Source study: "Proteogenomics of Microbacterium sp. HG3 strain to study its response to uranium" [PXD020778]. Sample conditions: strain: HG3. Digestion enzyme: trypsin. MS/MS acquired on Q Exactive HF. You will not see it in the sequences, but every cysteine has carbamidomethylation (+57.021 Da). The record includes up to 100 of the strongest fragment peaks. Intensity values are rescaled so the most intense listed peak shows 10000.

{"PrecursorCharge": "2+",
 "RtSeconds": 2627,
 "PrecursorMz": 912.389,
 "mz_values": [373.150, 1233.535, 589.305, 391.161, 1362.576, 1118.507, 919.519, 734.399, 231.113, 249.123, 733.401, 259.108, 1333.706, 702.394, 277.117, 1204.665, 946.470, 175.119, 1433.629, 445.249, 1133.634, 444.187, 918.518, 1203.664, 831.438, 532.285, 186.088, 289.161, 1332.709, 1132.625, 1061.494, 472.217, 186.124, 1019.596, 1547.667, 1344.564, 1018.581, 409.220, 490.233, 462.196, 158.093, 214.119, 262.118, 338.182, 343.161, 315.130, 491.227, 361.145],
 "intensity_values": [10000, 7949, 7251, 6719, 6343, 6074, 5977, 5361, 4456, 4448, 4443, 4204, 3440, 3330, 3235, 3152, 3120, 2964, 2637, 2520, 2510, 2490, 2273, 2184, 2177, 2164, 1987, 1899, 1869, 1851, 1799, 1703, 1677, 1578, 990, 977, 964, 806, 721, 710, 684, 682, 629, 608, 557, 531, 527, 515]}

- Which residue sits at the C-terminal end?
  Arginine, i.e. R.

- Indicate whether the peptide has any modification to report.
  Nope.

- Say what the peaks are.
  y1 +R = 175.119, y2 +N = 289.161, y4 +GV = 445.249, y5 +S = 532.285, y6 +G = 589.305, y7 +L = 702.394, y8 +E = 831.438, y9 +D = 946.470, y10 +D = 1061.494, y11 +G = 1118.507, y12 +D = 1233.535, y13 +E = 1362.576, y14 +A = 1433.629, y15 +N = 1547.667, b2 +EF = 277.117, b3 +N = 391.161, b4 +A = 462.196, y1-NH3 = 158.093, y13-H2O = 1344.564, b2-H2O = 259.108, b3-H2O = 373.150, b4-H2O = 444.187, a2 = 249.123, internal NA = 186.088, internal VN-CO = 186.124, internal VN = 214.119, internal FN = 262.118, internal NAE = 315.130

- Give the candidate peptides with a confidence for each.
  1) EFNAEDGDDELGSGVNR - 99%

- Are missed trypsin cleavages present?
  It has none.

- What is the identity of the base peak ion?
  At m/z 373.150: b3-H2O, corresponding to the first 3 residues (EFN), charge 1+ after loss of water.

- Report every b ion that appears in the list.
  b2, b3 and b4.

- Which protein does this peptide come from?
  DNA-directed RNA polymerase subunit beta (rpoB, A0A2T7WJE0, Microbacterium testaceum), residues 842 to 858 (shared; other genes: 2).